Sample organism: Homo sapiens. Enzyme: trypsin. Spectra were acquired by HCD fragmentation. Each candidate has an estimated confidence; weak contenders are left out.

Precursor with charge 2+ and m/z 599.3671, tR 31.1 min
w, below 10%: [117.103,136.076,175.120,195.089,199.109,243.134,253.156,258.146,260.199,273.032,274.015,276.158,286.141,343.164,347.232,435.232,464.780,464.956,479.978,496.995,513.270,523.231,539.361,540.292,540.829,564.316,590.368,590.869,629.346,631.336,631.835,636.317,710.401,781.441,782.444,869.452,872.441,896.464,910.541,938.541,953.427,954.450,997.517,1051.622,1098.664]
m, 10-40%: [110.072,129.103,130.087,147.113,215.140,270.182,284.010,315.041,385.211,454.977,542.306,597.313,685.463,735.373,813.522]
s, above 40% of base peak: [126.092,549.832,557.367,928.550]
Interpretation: VK[+42.0106]DGAKPLSLK [0.65]; or [+42.0106]-VKDGAKPLSLK [0.35]
These differ only in where the modification sits.
Protein match: Zinc finger C3H1 domain-containing protein (ZFC3H1, O60293); Residues: 320-330; Species: Homo sapiens; Measured neutral mass: 1196.720 Da
Peak labels (best match): 147.113 (y_1), 260.199 (y_2), 347.232 (y_3), 557.367 (y_5), 685.463 (y_6), 813.522 (y_8), 928.550 (y_9), 464.780 (y_9(2+)), 1098.664 (y_10), 549.832 (y_10(2+)), 270.182 (b_2), 385.211 (b_3), 513.270 (b_5), 938.541 (b_9), 1051.622 (b_10), 129.103 (y_1-H2O), 130.087 (y_1-NH3), 539.361 (y_5-H2O), 910.541 (y_9-H2O), 540.829 (y_10-H2O(2+)), 253.156 (b_2-NH3), 590.368 (parent-H2O(2+)), 258.146 (K[+42.0106]D-CO internal), 286.141 (K[+42.0106]D internal), 343.164 (K[+42.0106]DG internal), 126.092 (imm. K(ac)-NH3), 590.869 (parent-H2O(2+) iso1)